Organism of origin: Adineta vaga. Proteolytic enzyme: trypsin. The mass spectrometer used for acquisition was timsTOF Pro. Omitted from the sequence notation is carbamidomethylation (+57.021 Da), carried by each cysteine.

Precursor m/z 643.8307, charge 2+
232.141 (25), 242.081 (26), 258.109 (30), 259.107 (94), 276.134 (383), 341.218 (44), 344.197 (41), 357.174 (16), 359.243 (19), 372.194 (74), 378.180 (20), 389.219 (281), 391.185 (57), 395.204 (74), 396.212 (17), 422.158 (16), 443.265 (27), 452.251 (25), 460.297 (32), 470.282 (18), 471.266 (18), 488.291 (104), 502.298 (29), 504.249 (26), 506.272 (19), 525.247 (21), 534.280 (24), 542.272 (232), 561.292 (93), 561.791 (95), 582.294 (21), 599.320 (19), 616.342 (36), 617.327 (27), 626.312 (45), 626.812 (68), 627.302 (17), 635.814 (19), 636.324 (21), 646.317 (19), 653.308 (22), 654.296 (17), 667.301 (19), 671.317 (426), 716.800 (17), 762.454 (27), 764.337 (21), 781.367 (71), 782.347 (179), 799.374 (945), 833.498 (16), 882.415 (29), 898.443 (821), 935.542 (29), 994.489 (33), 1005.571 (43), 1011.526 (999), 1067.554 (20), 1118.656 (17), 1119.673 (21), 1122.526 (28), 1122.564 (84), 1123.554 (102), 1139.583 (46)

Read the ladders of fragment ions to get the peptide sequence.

The precursor's neutral mass is 1285.647 Da, given m/z 643.8307 and charge 2+.

The y series goes from the C-terminus, and its starting value is water plus a proton (19.018):
y2 232.141: +213.123 = a mass that would fit G + R, or N + V
y3 395.204: +163.063 = Y
y4 542.272: +147.068 = F
y5 671.317: +129.045 = E
y6 799.374: +128.057 = Q
y7 898.443: +99.069 = V
y8 1011.526: +113.083 = L/I
y9 1139.583: +128.057 = Q
End of the y ladder to MH+: 147.07 = F

b ladder, read from the N-terminal end, beginning with a proton (1.007):
b2 276.134: +275.127 = a mass that would fit F + Q, or K + M(+15.99)
b3 389.219: +113.085 = L/I
b4 488.291: +99.072 = V
b5 616.342: +128.051 = Q

So far the sequence reads FQLVQEFY[213.123], with masses in place of the unread parts. Any L could be I.

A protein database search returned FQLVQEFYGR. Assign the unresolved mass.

213.123 = GR (calculated 213.123)
The peptide's calculated mass is 1285.646 Da.

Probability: 99%
Ions assigned:
- y_2, 232.141
- int. QE, 258.109
- b_2-NH3, 259.107
- b_2, 276.134
- int. QLV, 341.218
- int. VQE, 357.174
- b_3-NH3, 372.194
- y_3-NH3, 378.180
- b_3, 389.219
- y_6-H2O++, 391.185
- y_3, 395.204
- b_4-H2O, 470.282
- b_4-NH3, 471.266
- b_4, 488.291
- int. VQEF, 504.249
- y_8++, 506.272
- y_4-NH3, 525.247
- y_4, 542.272
- y_9-H2O++, 561.292
- y_9-H2O++ iso1, 561.791
- b_5-NH3, 599.320
- b_5, 616.342
- y_5-H2O, 653.308
- y_5-NH3, 654.296
- y_5, 671.317
- y_6-H2O, 781.367
- y_6-NH3, 782.347
- y_6, 799.374
- y_7, 898.443
- y_8, 1011.526
- y_9-NH3, 1122.564
- y_9, 1139.583